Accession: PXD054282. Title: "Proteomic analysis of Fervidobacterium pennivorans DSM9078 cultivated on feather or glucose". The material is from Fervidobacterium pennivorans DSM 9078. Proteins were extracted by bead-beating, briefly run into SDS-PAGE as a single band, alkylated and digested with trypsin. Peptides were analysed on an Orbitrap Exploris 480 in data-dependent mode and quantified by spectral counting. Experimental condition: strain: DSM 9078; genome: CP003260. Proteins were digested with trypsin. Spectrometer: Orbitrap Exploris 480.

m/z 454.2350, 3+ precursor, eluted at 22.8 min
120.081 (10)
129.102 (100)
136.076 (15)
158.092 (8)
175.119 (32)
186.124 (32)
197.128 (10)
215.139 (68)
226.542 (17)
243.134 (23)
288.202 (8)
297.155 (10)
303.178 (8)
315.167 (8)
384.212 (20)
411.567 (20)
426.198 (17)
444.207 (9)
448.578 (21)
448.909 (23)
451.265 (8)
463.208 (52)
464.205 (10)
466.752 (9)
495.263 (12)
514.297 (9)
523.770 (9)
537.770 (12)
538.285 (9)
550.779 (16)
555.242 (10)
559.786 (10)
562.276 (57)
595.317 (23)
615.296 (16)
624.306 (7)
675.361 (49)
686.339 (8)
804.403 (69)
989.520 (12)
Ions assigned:
175.12  y1 +R
303.18  y2 +Q
463.21  y3 +C(cam)
562.28  y4 +V
675.36  y5 +I
804.40  y6 +E
466.75  y7^2 +K
989.52  y8 +G
495.26  y8^2
559.79  y9^2 +E
624.31  y10^2 +E
243.13  b2 +LE
686.34  b6
158.09  y1-NH3
550.78  y9-H2O^2
615.30  y10-H2O^2
215.14  a2
186.12  internal GK
297.16  internal EGK-H2O
315.17  internal EGK
444.21  internal EEGK
Proposed peptide: LEEGKEIVC(cam)QR (confidence 99%)
Calculated monoisotopic mass: 1359.6816 Da
Error: +1.1 ppm
Cleavages seen: 10 of 10
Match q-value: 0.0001
Protein: Ribosome biogenesis GTPase YqeH (Ferpe_1604, H9UDS0)
Location: 31-41
Observed mass: 1359.683 Da
Order taken from the database: none